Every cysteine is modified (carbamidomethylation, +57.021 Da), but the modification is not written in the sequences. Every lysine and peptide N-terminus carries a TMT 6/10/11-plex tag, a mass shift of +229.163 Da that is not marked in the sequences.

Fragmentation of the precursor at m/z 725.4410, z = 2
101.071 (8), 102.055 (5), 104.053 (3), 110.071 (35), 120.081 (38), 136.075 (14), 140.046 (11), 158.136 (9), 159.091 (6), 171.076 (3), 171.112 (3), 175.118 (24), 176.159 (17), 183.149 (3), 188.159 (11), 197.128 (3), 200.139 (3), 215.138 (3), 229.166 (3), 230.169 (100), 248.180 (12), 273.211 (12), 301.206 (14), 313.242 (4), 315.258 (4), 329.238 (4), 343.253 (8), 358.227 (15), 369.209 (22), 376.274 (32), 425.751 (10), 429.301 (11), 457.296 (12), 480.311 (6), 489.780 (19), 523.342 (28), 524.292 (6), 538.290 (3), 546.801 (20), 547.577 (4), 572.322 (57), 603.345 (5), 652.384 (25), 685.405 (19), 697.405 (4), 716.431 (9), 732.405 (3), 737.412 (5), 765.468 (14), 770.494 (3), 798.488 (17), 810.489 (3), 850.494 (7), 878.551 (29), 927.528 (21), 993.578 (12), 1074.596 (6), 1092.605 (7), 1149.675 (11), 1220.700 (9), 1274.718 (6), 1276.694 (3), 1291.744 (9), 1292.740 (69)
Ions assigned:
376.27: y1 +K
652.38: y3 +FE
765.47: y4 +L
878.55: y5 +I
993.58: y6 +D
457.30: b2 +NL
572.32: b3 +D
685.41: b4 +I
798.49: b5 +L
1074.60: b7 +FE
429.30: a2
770.49: a5
716.43: prec-H2O++
102.06: imm E
120.08: imm F
230.17: cleaved tag
Call: NLDILFEK
Assignment confidence: tentative
Other contenders: NLDILEFK - doubtful
Observed mass: 1448.867 Da

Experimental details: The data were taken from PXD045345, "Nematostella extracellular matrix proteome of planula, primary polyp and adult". Sample organism: Nematostella vectensis. Sample conditions: material: decellularized mesoglea (extracellular matrix). Enzyme: trypsin. The mass spectrometer used for acquisition was Q Exactive.